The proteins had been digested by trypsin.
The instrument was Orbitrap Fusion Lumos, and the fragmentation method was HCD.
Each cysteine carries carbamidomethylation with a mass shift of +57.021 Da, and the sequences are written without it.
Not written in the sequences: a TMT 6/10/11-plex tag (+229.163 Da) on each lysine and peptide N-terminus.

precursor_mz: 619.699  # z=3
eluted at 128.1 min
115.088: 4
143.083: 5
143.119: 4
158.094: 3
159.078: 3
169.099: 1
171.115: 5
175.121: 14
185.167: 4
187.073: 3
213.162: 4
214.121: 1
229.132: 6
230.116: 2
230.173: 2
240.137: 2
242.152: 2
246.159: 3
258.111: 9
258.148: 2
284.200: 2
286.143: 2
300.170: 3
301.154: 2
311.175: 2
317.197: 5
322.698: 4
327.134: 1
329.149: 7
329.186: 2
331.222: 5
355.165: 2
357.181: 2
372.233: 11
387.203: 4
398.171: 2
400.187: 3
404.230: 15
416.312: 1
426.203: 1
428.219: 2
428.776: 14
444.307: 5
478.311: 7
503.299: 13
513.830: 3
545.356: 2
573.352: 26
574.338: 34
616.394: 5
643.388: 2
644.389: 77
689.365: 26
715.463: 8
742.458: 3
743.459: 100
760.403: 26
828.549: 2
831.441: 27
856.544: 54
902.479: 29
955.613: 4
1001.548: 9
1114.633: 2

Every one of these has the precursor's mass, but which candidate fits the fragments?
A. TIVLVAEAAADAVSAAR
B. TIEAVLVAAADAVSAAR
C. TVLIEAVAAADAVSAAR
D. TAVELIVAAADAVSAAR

Best fit: B
Ion types: b and y; matched: 13 for A, 19 for B, 14 for C and 16 for D.

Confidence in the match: near certain, 99%
Ions assigned:
115.088	AA-CO internal
143.083	AA internal
143.119	AV-CO internal
158.094	y1-NH3
159.078	SA internal
171.115	AV internal
175.121	y1
185.167	VL-CO internal
187.073	AD internal
213.162	VL internal
214.121	AAA internal
229.132	y2-NH3
230.116	SAA internal
230.173	whole tag
240.137	AVS-H2O internal
242.152	VAA internal
246.159	y2
258.111	AAD internal
258.148	AVS internal
284.200	AVL internal
286.143	DAV internal
300.170	y3-NH3
317.197	y3
329.149	AAAD internal
329.186	AVSA internal
331.222	b1
357.181	ADAV internal
387.203	y4-NH3
404.230	y4
416.312	a2
444.307	b2
503.299	y5
545.356	a3
573.352	b3
574.338	y6
616.394	a4
644.389	b4
689.365	y7
715.463	a5
743.459	b5
760.403	y8
828.549	a6
831.441	y9
856.544	b6
902.479	y10
955.613	b7
1001.548	y11
1114.633	y12